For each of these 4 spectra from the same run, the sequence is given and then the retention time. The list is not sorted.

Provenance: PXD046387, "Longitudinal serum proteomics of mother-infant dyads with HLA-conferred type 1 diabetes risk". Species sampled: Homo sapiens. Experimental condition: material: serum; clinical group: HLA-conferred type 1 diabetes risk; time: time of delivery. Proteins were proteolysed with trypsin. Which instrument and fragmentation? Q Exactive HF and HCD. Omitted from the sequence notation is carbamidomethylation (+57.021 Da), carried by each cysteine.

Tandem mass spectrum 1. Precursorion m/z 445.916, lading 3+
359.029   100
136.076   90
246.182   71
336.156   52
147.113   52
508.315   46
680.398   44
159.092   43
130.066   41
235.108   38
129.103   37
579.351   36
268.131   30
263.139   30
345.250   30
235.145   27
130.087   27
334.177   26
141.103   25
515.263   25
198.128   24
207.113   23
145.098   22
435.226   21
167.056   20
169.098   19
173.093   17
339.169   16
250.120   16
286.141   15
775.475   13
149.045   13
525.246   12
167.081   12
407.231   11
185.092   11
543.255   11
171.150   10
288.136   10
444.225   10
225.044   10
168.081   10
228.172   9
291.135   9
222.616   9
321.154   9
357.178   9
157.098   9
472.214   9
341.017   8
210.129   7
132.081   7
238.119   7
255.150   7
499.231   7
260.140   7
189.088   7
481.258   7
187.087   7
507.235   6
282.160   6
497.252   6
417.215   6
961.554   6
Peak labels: 136.076 is imm. Y; 246.182 is y2; 336.156 is internal TAY; 147.113 is y1; 508.315 is y4; 680.398 is y6; 159.092 is imm. W; 235.108 is internal AY; 129.103 is y1-H2O; 579.351 is y5; 268.131 is internal PST-H2O; 263.139 is internal YV; 345.250 is y3; 235.145 is internal YV-CO; 130.087 is y1-NH3; 334.177 is internal AYV; 141.103 is a2; 515.263 is a5; 207.113 is internal AY-CO; 145.098 is internal TA-CO; 435.226 is internal TAYV; 169.098 is b2; 173.093 is internal TA; 339.169 is b4-H2O; 286.141 is internal PST; 775.475 is y7-H2O; 525.246 is b5-H2O; 167.081 is internal PS-H2O; 185.092 is internal PS; 543.255 is b5; 288.136 is internal TW; 228.172 is y2-H2O; 357.178 is b4; 157.098 is internal PS-CO; 238.119 is b3-H2O; 260.140 is internal TW-CO; 189.088 is internal ST; 961.554 is y8-H2O
Proposed peptides:
1. APSTWLTAYVVK: 0.99
Elution time: 33.0 minutes

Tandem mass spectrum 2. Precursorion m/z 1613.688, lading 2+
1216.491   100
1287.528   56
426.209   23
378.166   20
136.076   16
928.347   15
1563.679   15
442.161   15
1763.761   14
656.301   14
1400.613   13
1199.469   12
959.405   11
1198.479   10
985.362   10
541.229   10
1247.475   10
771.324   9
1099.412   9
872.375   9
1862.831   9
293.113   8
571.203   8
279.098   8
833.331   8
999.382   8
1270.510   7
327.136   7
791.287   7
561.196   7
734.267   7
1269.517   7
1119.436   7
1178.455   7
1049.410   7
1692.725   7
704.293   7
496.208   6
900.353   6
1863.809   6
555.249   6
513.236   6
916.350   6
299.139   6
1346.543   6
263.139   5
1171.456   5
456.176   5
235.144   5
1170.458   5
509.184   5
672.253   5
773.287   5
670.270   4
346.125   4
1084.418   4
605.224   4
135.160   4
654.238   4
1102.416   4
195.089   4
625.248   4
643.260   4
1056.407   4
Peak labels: 1216.491 is y11; 1287.528 is y12; 426.209 is y4; 378.166 is b3; 136.076 is imm. Y; 1563.679 is y14; 442.161 is internal YDY; 1763.761 is y16; 656.301 is y6; 1400.613 is y13; 1199.469 is y11-NH3; 959.405 is y9; 1198.479 is y11-H2O; 541.229 is b4; 1247.475 is b10-H2O; 771.324 is y7; 872.375 is y8; 1862.831 is y17; 293.113 is internal YE; 571.203 is internal DYYE; 279.098 is internal YD; 833.331 is b6; 1270.510 is y12-NH3; 327.136 is internal YY; 561.196 is internal PCSTD; 1269.517 is y12-H2O; 1119.436 is y10; 1178.455 is b9; 1049.410 is b8; 1692.725 is y15; 704.293 is b5; 555.249 is y5; 513.236 is a4; 299.139 is internal YY-CO; 1346.543 is b11-H2O; 263.139 is b2; 456.176 is internal YYE; 235.144 is a2; 509.184 is internal YETD; 346.125 is internal ETD; 605.224 is internal YDYY; 1102.416 is y10-NH3; 195.089 is internal HG
Proposed peptides:
1. VYDYYETDESVVAEYIAPCSTDTEHGNV: 0.99
Elution time: 34.6 minutes

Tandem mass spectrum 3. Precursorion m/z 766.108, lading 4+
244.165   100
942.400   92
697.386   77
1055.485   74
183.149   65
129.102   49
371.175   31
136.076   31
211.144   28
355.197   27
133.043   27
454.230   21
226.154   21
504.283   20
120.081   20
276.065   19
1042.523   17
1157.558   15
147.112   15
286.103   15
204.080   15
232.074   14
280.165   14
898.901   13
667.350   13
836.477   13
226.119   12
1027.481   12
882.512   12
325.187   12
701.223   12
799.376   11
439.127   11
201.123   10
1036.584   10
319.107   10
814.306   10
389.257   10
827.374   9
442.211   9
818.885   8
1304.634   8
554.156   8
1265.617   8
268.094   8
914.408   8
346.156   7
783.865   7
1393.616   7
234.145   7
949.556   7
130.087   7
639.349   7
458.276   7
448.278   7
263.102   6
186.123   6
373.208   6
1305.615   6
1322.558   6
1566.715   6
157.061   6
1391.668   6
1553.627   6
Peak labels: 244.165 is y2; 942.400 is b7; 697.386 is y6; 1055.485 is b8; 183.149 is internal IP-CO; 129.102 is y1-H2O; 371.175 is internal PLC; 136.076 is imm. Y; 211.144 is internal IP; 355.197 is y3-H2O; 133.043 is imm. C(cam); 454.230 is internal PQVE; 226.154 is y2-H2O; 504.283 is b4; 120.081 is imm. F; 276.065 is internal CD; 1042.523 is y9; 1157.558 is y10; 147.112 is y1; 204.080 is internal CA-CO; 232.074 is internal CA; 898.901 is y16++; 667.350 is b5; 226.119 is internal PQ; 882.512 is y8; 325.187 is internal PQV; 799.376 is a6; 439.127 is internal DYC; 319.107 is internal CAS; 389.257 is b3; 827.374 is b6; 442.211 is internal PLCA; 818.885 is y15++; 1304.634 is y11; 554.156 is internal DYCD; 1265.617 is b10; 914.408 is a7; 346.156 is internal CGK; 130.087 is y1-NH3; 639.349 is a5; 263.102 is internal FD; 186.123 is b3-H2O++; 373.208 is y3; 1566.715 is b13-NH3; 1391.668 is y12
Proposed peptides:
1. KLFDYCDIPLCASSSFDCGKPQVEPK: 0.99
Elution time: 30.9 minutes

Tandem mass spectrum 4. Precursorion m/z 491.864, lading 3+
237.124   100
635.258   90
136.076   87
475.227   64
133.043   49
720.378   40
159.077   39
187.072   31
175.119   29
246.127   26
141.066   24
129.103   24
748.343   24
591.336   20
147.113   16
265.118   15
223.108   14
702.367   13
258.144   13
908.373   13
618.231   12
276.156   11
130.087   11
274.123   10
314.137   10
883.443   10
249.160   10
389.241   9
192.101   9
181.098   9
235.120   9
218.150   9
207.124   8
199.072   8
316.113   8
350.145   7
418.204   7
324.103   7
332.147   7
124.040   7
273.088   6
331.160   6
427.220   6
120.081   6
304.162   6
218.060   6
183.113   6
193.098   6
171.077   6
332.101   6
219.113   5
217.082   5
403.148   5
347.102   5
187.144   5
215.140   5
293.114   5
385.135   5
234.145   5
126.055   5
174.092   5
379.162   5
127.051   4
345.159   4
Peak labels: 635.258 is y5; 136.076 is imm. Y; 475.227 is y4; 133.043 is imm. C(cam); 159.077 is a2; 187.072 is b2; 175.119 is y1; 246.127 is internal CI-CO; 748.343 is y6; 908.373 is y7; 618.231 is y5-NH3; 274.123 is internal CI; 199.072 is internal ES-H2O; 316.113 is b3; 418.204 is y3; 324.103 is internal YC; 304.162 is y2; 218.060 is internal CG; 332.101 is internal CGN; 217.082 is internal ES; 403.148 is b4; 385.135 is b4-H2O
Proposed peptides:
1. GEESYCICGNER: 0.99
Further peaks fit a co-eluting peptide: TYETTLEK, 2+, precursor 492.75. Ions: 147.113 is y1; 265.118 is b2; 276.156 is y2; 389.241 is y3; 591.336 is y5; 720.378 is y6; 883.443 is y7
Elution time: 14.4 minutes